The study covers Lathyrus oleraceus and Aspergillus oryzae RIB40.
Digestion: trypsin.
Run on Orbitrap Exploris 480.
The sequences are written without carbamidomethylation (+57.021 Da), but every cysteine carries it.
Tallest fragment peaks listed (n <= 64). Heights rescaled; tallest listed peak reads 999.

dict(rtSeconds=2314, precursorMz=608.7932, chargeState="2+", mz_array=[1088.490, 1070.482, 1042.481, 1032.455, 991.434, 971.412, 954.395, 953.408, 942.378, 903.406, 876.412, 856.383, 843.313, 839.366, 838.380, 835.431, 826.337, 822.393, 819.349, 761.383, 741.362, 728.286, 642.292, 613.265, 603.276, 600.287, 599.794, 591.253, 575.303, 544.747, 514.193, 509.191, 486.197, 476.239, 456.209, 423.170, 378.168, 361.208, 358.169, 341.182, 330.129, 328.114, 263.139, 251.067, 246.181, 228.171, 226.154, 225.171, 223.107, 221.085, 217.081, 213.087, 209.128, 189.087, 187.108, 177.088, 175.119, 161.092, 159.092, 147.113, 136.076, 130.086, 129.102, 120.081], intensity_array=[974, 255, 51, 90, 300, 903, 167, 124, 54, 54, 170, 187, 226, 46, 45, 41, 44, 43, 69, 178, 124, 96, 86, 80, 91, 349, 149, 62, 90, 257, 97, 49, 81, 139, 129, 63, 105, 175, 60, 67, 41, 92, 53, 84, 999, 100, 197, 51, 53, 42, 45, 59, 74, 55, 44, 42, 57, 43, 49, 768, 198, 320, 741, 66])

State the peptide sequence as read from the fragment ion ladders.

With a charge of 2+, the precursor at m/z 608.7932 amounts to 1215.572 Da as a neutral molecule.

With water plus a proton (19.018) as the starting point, the y ladder from the C-terminus reads:
y1 147.113: +128.095 = K
y2 246.181: +99.068 = V
y3 361.208: +115.027 = D
y4 476.239: +115.031 = D
y5 575.303: +99.064 = V
y6 761.383: +186.080 = W
y7 876.412: +115.029 = D
y8 991.434: +115.022 = D
y9 1088.490: +97.056 = P
The gap from the last y ion to the whole peptide (MH+) is 128.09, which corresponds to K

b fragments, read from the N-terminus, starting with one proton (1.007):
b2 226.154: +225.147 = a mass that would fit K + P
b3 341.182: +115.028 = D
b4 456.209: +115.027 = D
b5 642.292: +186.083 = W
b6 741.362: +99.070 = V
b7 856.383: +115.021 = D
b8 971.412: +115.029 = D
b9 1070.482: +99.070 = V
Remaining mass between the last b ion and MH+ - H2O: 128.09 = K

The matched sequence, KPDDWVDDVK, has a theoretical mass of 1215.577 Da.

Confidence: very high, 99%
Interpreted peaks: {"129.102": "y1-H2O", "130.086": "y1-NH3", "147.113": "y1", "159.092": "immonium W", "209.128": "b2-NH3", "213.087": "int. PD", "226.154": "b2", "228.171": "y2-H2O", "246.181": "y2", "328.114": "int. PDD", "330.129": "int. VDD", "341.182": "b3", "361.208": "y3", "456.209": "b4", "476.239": "y4", "514.193": "int. PDDW", "544.747": "y9^2+", "575.303": "y5", "599.794": "parent-H2O^2+", "600.287": "parent-NH3^2+", "613.265": "int. PDDWV", "642.292": "b5", "728.286": "int. PDDWVD", "741.362": "b6", "761.383": "y6", "838.380": "b7-H2O", "856.383": "b7", "876.412": "y7", "953.408": "b8-H2O", "971.412": "b8", "991.434": "y8", "1042.481": "a9", "1070.482": "b9", "1088.490": "y9"}